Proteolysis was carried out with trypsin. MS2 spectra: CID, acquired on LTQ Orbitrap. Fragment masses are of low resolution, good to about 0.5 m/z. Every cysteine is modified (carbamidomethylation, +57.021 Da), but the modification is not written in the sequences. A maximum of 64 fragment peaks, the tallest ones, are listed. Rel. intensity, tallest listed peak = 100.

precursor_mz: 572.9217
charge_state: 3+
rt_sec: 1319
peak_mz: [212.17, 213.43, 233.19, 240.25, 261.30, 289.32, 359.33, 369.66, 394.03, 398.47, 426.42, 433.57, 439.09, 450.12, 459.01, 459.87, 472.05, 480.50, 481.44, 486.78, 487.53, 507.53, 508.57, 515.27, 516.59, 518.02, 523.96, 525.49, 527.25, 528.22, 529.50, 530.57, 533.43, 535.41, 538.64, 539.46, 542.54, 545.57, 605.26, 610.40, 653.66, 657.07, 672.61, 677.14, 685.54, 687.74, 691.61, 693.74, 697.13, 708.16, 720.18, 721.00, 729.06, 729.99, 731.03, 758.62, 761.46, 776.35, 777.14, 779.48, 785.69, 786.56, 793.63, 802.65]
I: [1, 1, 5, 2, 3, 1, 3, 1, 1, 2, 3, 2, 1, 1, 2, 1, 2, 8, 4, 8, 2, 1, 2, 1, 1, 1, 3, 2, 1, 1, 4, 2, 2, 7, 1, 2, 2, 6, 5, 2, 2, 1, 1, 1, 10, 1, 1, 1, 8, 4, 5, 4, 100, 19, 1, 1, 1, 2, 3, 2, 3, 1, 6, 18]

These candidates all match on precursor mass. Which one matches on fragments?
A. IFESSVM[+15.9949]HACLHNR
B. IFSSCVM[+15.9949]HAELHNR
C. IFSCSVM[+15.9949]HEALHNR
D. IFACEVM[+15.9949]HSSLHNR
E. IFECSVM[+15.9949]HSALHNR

Candidate C. b and y ions that find a matching peak: 8 for A, 10 for B, 12 for C, 9 for D and 9 for E.

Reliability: 0.99
Fragment assignments: {"233.19": "a2+", "261.30": "b2+", "426.42": "y3+", "605.26": "y10++", "610.40": "y5+", "685.54": "y11++", "729.06": "y12++", "802.65": "y13++"}